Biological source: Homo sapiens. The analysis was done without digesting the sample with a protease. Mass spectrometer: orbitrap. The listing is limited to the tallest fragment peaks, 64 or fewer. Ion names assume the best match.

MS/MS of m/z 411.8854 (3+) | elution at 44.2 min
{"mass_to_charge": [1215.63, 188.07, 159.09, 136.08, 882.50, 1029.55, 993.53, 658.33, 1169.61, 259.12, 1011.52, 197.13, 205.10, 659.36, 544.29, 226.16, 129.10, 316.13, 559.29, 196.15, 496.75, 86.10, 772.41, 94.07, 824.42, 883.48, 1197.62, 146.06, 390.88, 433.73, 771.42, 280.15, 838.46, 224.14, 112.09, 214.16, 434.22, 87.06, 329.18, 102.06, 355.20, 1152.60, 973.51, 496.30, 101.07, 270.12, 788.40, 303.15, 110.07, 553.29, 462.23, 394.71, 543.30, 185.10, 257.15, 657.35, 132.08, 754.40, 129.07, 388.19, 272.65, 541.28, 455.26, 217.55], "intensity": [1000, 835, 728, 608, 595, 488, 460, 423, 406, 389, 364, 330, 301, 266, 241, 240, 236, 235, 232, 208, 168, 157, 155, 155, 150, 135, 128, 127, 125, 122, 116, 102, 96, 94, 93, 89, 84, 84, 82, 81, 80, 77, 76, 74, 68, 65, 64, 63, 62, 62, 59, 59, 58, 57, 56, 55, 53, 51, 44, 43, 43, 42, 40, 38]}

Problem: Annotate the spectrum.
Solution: imm L/I 86.10; imm N 87.06; a1 101.07; imm E 102.06; imm R-NH3 112.09; imm Y 136.08; imm W 159.09; y1 205.10; a2 214.16; b2-H2O 224.14; internal-PK 226.16; b4-NH3++ 272.65; y4++ 280.15; y2-H2O 316.13; b5-H2O++ 329.18; internal-PKE 355.20; b3-NH3 388.19; internal-YRN 434.22; y3 462.23; internal-RNPK 496.30; y7++ 496.75; y4-H2O 541.28; b4-H2O 543.30; b4-NH3 544.29; y8++ 553.29; y4 559.29; b5-H2O 657.35; b5-NH3 658.33; b6-H2O 754.40; b6 772.41; b7-H2O 882.50; b7-NH3 883.48; b8 1029.55

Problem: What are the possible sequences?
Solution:
  QLYRNPKEW	very strong

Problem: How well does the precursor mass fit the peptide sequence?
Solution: Expected m/z 411.8840; deviation +3.4 ppm.